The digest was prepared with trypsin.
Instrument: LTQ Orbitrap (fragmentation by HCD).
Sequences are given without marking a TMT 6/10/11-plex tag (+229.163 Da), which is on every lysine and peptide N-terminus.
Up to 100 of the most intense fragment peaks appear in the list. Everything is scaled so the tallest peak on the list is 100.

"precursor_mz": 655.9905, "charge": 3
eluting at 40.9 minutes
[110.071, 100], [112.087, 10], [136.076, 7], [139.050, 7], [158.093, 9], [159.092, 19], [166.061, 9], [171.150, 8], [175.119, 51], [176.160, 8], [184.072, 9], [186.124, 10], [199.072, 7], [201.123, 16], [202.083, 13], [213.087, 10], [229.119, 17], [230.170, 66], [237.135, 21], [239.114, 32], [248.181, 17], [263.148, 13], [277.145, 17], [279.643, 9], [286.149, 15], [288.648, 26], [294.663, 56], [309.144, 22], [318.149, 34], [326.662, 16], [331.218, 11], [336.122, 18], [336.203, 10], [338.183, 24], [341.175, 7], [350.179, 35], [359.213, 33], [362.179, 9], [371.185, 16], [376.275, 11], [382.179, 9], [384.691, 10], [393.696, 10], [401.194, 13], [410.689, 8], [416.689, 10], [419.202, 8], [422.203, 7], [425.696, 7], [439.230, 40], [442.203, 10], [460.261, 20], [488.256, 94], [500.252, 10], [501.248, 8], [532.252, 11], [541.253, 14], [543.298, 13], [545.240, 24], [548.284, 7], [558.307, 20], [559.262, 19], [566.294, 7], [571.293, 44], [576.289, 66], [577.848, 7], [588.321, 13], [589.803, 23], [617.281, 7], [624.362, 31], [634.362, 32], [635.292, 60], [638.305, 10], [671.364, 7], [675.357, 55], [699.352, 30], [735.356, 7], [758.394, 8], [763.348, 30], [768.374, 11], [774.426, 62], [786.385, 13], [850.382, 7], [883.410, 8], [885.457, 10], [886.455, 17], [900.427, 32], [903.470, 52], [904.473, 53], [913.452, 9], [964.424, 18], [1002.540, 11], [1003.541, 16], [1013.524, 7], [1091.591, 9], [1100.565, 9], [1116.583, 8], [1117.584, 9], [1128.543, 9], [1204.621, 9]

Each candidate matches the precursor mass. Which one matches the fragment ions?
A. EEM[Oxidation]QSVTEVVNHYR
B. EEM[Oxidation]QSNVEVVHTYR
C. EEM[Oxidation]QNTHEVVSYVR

B, i.e. EEM[Oxidation]QSNVEVVHTYR. Per candidate, the matched b and y ions number 8 for A, 16 for B and 5 for C.

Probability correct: 99%
Peak annotations: 110.071 imm H | 112.087 imm R-NH3 | 136.076 imm Y | 158.093 y1-NH3+ | 175.119 y1+ | 184.072 int(SN-H2O) | 201.123 int(VE-CO) | 202.083 int(SN) | 229.119 int(VE) | 230.170 intact tag | 237.135 int(VH) | 239.114 int(HT) | 279.643 y4-H2O++ | 288.648 y4++ | 331.218 a1+ | 336.203 int(VVH) | 338.183 y2+ | 359.213 b1+ | 422.203 y3-NH3+ | 439.230 y3+ | 460.261 a2+ | 488.256 b2+ | 501.248 int(VHTY) | 559.262 y4-NH3+ | 571.293 b3-CH4SO+ | 576.289 y4+ | 617.281 b3-H2O+ | 635.292 b3+ | 675.357 y5+ | 699.352 b4-CH4SO+ | 735.356 a4+ | 763.348 b4+ | 774.426 y6+ | 786.385 b5-CH4SO+ | 850.382 b5+ | 885.457 y7-H2O+ | 900.427 b6-CH4SO+ | 903.470 y7+ | 904.473 y7+ isotope | 964.424 b6+ | 1002.540 y8+ | 1116.583 y9+ | 1117.584 y9+ isotope | 1128.543 b8-CH4SO+